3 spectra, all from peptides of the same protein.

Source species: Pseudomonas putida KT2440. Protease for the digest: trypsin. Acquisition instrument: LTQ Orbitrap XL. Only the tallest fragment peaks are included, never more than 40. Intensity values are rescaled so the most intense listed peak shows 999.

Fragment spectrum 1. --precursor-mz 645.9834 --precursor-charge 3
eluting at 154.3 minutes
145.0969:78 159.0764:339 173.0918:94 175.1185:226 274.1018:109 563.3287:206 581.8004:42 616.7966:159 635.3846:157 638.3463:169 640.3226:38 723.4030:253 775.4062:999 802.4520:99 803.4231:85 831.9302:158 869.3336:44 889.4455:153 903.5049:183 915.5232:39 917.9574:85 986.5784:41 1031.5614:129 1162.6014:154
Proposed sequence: TGDGC(cam)GLLMQKPDQFLR - almost certain
Identified fragments:
159.0764: b2
175.1185: y1
274.1018: b3
563.3287: y4
581.8004: y9++
638.3463: y10++
723.4030: y12++
775.4062: y6
803.4231: y13++
831.9302: y14++
889.4455: y15++
903.5049: y7
917.9574: y16++
1031.5614: y8
1162.6014: y9

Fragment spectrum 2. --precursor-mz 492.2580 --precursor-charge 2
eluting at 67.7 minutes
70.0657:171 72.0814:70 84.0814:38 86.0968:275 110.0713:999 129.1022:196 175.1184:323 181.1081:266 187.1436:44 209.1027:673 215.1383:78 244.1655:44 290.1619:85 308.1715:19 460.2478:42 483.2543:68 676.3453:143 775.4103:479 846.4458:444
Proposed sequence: HAVC(cam)LLDR - almost certain
Identified fragments:
72.0814: imm(V)
86.0968: imm(L/I)
110.0713: imm(H)
175.1184: y1
181.1081: a2
209.1027: b2
290.1619: b3-H2O
308.1715: b3
483.2543: parent-H2O++
676.3453: y5
775.4103: y6
846.4458: y7

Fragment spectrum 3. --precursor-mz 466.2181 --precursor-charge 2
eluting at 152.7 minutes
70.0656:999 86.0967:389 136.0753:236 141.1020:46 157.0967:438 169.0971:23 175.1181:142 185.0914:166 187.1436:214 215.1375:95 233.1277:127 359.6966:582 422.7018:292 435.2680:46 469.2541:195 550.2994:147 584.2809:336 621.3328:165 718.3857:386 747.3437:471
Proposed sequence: SPYDFFR - almost certain
Identified fragments:
70.0656: imm(P)
136.0753: imm(Y)
157.0967: a2
175.1181: y1
185.0914: b2
422.7018: y6++
469.2541: y3
584.2809: y4
747.3437: y5
Further peaks fit a co-eluting peptide: LTPADFIR, 2+, precursor 466.76. Ions: b2 215.1375, y3 435.2680, y4 550.2994, y5 621.3328, y6 718.3857

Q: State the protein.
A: Glutamate synthase [NADPH] large chain (gltB, Q88CV4).

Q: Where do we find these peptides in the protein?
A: TGDGCGLLMQKPDQFLR (54-70), HAVCLLDR (349-356), SPYDFFR (501-507).

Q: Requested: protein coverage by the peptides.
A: 2% of the sequence (32 out of 1481 residues).